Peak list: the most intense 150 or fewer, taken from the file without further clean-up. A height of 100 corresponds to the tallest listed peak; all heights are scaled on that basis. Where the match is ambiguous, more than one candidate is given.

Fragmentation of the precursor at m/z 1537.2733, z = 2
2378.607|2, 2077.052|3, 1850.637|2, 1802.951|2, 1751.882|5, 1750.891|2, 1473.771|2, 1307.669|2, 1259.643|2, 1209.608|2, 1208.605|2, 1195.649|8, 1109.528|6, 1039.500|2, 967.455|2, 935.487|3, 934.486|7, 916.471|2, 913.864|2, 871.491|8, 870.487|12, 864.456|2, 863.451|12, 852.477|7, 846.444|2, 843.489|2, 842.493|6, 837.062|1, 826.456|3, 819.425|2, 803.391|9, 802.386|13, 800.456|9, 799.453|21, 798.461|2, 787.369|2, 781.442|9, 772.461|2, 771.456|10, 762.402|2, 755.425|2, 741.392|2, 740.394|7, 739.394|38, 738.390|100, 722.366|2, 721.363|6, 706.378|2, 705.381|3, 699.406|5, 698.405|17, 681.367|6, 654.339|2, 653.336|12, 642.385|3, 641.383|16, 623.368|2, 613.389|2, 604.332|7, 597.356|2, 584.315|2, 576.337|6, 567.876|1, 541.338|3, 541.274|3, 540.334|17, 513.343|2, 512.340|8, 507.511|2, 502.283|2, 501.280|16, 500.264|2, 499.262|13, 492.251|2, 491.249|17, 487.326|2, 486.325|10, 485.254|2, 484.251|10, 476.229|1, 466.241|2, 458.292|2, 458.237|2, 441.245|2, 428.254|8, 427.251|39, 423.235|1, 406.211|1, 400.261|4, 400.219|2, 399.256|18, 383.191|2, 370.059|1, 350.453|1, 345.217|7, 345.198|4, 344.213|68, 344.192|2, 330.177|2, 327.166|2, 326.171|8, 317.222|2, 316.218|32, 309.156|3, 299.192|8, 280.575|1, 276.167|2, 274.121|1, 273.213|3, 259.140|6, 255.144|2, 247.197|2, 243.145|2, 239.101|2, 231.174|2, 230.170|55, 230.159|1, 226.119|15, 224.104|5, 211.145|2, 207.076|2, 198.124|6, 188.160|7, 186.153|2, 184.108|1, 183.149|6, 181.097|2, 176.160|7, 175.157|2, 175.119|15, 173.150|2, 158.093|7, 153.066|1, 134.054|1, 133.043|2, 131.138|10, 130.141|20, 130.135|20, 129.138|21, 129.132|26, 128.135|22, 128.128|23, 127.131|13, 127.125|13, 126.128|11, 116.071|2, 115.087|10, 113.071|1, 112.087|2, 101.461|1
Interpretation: [+229.1629]-NM[+15.9949]ITGTAPLDGC[+57.0215]ILVVAANDGPM[+15.9949]PQTR [90%]
Molecular formula: C126[13C]4H218N35[15N]O43S3 | Calculated mass: 3072.5245 Da | Error: +2.4 ppm | Cleavages seen: 12 of 26 | From protein: Elongation factor Tu, mitochondrial (Tufm, Q8BFR5) | Protein positions: 136-162 | Order not shown by the fragments: P8-D10, G11-D20, G21-M23, P24-Q25
Interpreted peaks:
- y7-64, 738.390
- b1, 344.213
- cleaved tag, 230.170
- b2-64, 427.251
- y7-64 iso1, 739.394
- a1, 316.218
- tag reporter, 129.132
- tag reporter, 128.128
- tag reporter, 128.135
- tag reporter, 129.138
- b6-64, 799.453
- tag reporter, 130.141
- tag reporter, 130.135
- b5-64, 698.405
- b3-64, 540.334
- b2, 491.249
- b4-64, 641.383
- y4, 501.280
- y1, 175.119
- tag reporter, 127.131
- y7, 802.386
- tag reporter, 127.125
- b7-64, 870.487
- b6, 863.451
- tag reporter, 126.128
- tag reporter, 131.138
- y4-17, 484.251
- b6-64 iso1, 800.456
- y7 iso1, 803.391
- b7-64 iso1, 871.491
- b2-64 iso1, 428.254
- b10-64, 1195.649
- internal-PLD, 326.171
- y1-17, 158.093
- b1 iso1, 345.217
- b3, 604.332
- b7, 934.486
- y7-64 iso2, 740.394
- a3, 576.337
- y11-64, 1109.528
- y2-17, 259.140
- y6-64, 681.367
- b5-64 iso1, 699.406
- internal-PQT-18, 309.156
- b4-64 iso1, 642.385
- b7 iso1, 935.487
- b3-64 iso1, 541.338
- b4, 705.381
- y12-64, 1208.605
- y4 iso1, 502.283
- y17-64, 1750.891
- a1 iso1, 317.222
- b7-18, 916.471
- internal-PQT, 327.166
- cleaved tag iso1, 231.174
- y5-64, 584.315
- b2 iso1, 492.251
- y13-64, 1307.669
- y7-64 iso3, 741.392
- b5, 762.402
- R-17 immonium, 112.087
- y4-17 iso1, 485.254
- C(cam) immonium, 133.043
- y2, 276.167
- y12-64 iso1, 1209.608
- internal-PLDG, 383.191
- b6 iso1, 864.456
- y9-64, 967.455
- b10, 1259.643

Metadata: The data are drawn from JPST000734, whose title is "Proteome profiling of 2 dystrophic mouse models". Sample: Mus musculus. Sample conditions: strain: C57BL/6 background; material: tibialis anterior muscle; health: mixed: healthy and Duchenne muscular dystrophy models; time: 16 weeks of age; multiplexed genotypes: wild type, mdx, mdx52 (3 mice each); fraction: IEF fraction 26. The sample was digested using trypsin. Measured on Q Exactive (HCD).